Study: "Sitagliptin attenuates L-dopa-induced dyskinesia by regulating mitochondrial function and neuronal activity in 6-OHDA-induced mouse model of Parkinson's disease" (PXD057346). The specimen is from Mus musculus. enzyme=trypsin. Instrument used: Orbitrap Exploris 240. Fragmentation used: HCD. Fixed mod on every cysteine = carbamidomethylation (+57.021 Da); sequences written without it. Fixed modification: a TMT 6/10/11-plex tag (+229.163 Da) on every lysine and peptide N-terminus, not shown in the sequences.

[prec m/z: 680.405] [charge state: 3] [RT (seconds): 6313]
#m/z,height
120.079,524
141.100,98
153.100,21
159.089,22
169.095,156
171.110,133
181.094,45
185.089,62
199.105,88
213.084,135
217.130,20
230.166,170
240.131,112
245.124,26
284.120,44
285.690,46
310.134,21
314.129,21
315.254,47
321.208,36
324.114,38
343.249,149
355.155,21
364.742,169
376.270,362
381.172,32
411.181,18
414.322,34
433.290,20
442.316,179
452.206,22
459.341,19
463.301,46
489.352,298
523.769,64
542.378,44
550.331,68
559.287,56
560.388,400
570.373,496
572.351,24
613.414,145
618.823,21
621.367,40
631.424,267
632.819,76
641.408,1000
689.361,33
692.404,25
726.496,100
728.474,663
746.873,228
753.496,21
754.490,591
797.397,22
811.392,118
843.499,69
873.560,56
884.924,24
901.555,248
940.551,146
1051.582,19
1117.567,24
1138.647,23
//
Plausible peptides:
#1 LVQAIFPTPDPAALK, 0.99
Modifications: only the fixed ones; Monoisotopic mass: 2038.2232 Da; Intensity explained: 87%; Bonds covered: 13 of 14; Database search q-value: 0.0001; Observed mass: 2038.193 Da
Matched peaks: 120.079: imm. F; 141.100: internal-PA-CO; 169.095: internal-PA; 171.110: internal-PT-CO; 181.094: internal-PT-H2O; 185.089: internal-PD-CO; 199.105: internal-PT; 213.084: internal-PD; 217.130: internal-FP-CO; 230.166: cleaved tag; 240.131: internal-PAA; 245.124: internal-FP; 284.120: internal-DPA; 310.134: internal-PDP; 314.129: internal-TPD; 315.254: a1; 343.249: b1; 355.155: internal-DPAA; 364.742: y5++; 376.270: y1; 381.172: internal-PDPA; 411.181: internal-PTPD; 414.322: a2; 442.316: b2; 452.206: internal-PDPAA; 489.352: y2; 542.378: a3; 560.388: y3; 570.373: b3; 613.414: y4-H2O; 631.424: y4; 641.408: b4; 726.496: a5; 728.474: y5; 754.490: b5; 843.499: y6; 873.560: a6; 901.555: b6; 940.551: y7; 1138.647: y9